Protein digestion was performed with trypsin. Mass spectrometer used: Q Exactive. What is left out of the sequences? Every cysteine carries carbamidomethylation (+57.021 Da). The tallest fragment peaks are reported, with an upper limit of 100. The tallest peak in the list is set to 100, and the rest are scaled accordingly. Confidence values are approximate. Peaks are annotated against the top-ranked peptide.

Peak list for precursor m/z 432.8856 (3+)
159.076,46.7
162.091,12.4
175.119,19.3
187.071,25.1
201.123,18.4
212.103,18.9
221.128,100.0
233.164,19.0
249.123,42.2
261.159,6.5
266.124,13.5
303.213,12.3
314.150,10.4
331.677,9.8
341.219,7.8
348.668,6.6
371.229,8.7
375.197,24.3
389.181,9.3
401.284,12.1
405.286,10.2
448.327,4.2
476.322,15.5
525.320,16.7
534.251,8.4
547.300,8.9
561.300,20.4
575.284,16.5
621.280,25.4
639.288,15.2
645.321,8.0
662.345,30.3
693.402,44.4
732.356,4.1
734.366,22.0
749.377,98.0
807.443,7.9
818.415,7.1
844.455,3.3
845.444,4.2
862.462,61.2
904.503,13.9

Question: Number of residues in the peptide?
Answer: The peptide has 11 residues.

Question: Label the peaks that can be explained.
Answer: y2+ +RK 303.213; y4+ +EE 561.300; y5+ +T 662.345; y5++ 331.677; y6+ +S 749.377; y6++ 375.197; y7+ +L 862.462; b2+ +GE 187.071; y5-NH3+ 645.321; y6-NH3+ 732.356; y7-H2O+ 844.455; y7-NH3+ 845.444; a2+ 159.076; int. LS 201.123; int. TF-CO 221.128; int. FL-CO 233.164; int. TF 249.123; int. FL 261.159

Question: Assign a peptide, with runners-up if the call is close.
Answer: GETFLSTEERK (confidence 0.99)

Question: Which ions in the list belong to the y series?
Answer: y2, y4, y5, y6 and y7.